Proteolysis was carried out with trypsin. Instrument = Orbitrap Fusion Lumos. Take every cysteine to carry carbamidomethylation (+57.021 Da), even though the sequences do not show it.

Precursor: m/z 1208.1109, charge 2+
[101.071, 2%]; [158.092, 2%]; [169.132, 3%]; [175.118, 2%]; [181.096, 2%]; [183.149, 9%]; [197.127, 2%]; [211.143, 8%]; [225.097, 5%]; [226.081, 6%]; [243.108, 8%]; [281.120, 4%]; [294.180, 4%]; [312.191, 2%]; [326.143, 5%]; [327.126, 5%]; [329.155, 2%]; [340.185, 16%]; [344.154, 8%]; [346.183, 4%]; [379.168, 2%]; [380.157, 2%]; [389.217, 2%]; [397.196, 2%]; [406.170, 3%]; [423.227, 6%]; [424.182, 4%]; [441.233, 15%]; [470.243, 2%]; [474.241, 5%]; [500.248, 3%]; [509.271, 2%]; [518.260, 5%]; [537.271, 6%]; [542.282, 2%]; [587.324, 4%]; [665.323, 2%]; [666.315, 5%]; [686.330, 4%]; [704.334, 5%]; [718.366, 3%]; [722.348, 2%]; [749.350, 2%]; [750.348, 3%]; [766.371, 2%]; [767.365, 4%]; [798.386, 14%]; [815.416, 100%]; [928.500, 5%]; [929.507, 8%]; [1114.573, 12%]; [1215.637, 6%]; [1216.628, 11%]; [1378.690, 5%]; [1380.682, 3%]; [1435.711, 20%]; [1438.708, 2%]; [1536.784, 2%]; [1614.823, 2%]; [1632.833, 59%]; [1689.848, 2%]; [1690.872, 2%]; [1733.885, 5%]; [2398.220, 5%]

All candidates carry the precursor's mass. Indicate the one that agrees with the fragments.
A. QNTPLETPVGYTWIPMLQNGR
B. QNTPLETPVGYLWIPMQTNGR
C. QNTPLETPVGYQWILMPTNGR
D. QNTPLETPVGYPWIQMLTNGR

It is A, QNTPLETPVGYTWIPMLQNGR. The b and y ions that match come to 13 for A, 8 for B, 8 for C and 8 for D.

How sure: 99%
Peak labels: 101.071 a1; 158.092 y1-NH3; 169.132 int. PV-CO; 175.118 y1; 183.149 int. PL-CO; 197.127 int. PV; 211.143 int. PL; 225.097 b2-H2O; 226.081 b2-NH3; 243.108 b2; 294.180 int. TPL-H2O; 312.191 int. TPL; 326.143 b3-H2O; 327.126 b3-NH3; 329.155 y3-NH3; 340.185 int. PLE; 344.154 b3; 346.183 y3; 424.182 b4-NH3; 441.233 int. TPLE; 470.243 int. PMLQ; 474.241 y4; 518.260 int. PVGYT; 587.324 y5; 665.323 b6-H2O; 704.334 int. PVGYTW; 718.366 y6; 766.371 b7-H2O; 798.386 y7-NH3; 815.416 y7; 928.500 y8; 1114.573 y9; 1215.637 y10; 1378.690 y11; 1435.711 y12